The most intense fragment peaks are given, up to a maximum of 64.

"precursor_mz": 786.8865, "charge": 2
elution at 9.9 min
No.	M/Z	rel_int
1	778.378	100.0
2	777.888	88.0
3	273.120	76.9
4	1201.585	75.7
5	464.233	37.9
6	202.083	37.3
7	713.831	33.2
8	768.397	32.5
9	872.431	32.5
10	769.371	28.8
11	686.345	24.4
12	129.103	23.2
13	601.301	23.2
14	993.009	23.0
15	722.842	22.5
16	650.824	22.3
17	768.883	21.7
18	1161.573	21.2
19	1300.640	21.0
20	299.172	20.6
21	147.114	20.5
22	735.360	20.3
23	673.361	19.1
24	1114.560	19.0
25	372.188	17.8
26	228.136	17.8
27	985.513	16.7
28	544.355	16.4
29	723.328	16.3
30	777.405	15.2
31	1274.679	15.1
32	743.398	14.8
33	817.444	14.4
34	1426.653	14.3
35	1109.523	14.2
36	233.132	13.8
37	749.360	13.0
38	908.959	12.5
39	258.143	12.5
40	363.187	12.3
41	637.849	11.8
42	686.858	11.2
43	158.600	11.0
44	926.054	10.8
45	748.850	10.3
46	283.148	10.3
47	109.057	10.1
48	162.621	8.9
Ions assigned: y1+ = 147.114 | y3+ = 363.187 | y4+ = 464.233 | y6+ = 735.360 | y7+ = 872.431 | y8+ = 985.513 | y9+ = 1114.560 | y10+ = 1201.585 | y10++ = 601.301 | y11+ = 1300.640 | y11++ = 650.824 | y12++ = 686.345 | b2+ = 202.083 | b3+ = 273.120 | b4+ = 372.188 | b10+ = 1109.523 | b13+ = 1426.653 | b13++ = 713.831 | y1-H2O+ = 129.103 | y2-H2O+ = 258.143 | prec-H2O++ = 777.888 | prec-NH3++ = 778.378
Top candidate: SNAVSELHRDTSEK, 0.99
Mods: none | Calculated mass: 1571.7540 Da | Error: +2.8 ppm | Matched intensity: 64% | Bonds covered: 10 of 13 | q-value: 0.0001 | Neutral mass: 1571.758 Da | Order taken from the database: S1-N2, R9-D10, S12-E13

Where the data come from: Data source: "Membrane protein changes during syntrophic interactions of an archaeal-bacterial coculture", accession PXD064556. The study's record names Nitratidesulfovibrio vulgaris str. Hildenborough and Methanococcus maripaludis S2. The sample: treatment: monoculture; material: whole cells; medium: CCMA medium, anaerobic, 37 °C; time: stationary phase. The protease here was trypsin. Measured on Orbitrap Exploris 480 (HCD).